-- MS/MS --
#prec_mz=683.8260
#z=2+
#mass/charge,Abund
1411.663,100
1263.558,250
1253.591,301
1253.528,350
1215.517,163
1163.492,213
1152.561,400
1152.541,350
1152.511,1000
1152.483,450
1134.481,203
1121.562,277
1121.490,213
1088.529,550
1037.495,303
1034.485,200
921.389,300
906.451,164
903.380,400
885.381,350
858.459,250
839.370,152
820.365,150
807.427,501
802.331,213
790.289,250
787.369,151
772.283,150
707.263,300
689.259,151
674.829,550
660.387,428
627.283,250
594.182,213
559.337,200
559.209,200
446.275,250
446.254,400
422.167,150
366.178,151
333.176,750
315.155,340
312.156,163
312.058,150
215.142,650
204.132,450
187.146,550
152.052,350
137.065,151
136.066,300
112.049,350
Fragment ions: 204.132: y2 +GK; 333.176: y3 +E; 446.254: y4 +I; 559.337: y5 +I; 660.387: y6 +T; 807.427: y7 +M[+15.9949]; 1037.495: y9 +DD; 1152.511: y10 +D; 627.283: y11 2+ +T; 215.142: b2 +LT; 707.263: b6; 921.389: b8 +TI; 1034.485: b9 +I; 1163.492: b10 +E; 858.459: y8-CH4SO; 1134.481: y10-H2O; 312.156: b3-H2O; 790.289: b7-H2O; 903.380: b8-H2O; 187.146: a2; 674.829: precursor-H2O 2+
Interpretation: LTDDDM[+15.9949]TIIEGK
Conf.: 99%
Other contenders: none found
Elemental formula: C56H95N13O24S | Calculated mass: 1365.6334 Da | Explained intensity: 53% | Bond coverage: 9 of 11 | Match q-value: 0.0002

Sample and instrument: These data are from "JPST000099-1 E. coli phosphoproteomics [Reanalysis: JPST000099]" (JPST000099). Species of origin: Escherichia coli. Sample details: extract: phosphopeptide enrichment. Peptides were generated by digestion with trypsin. These spectra were measured on TripleTOF 5600.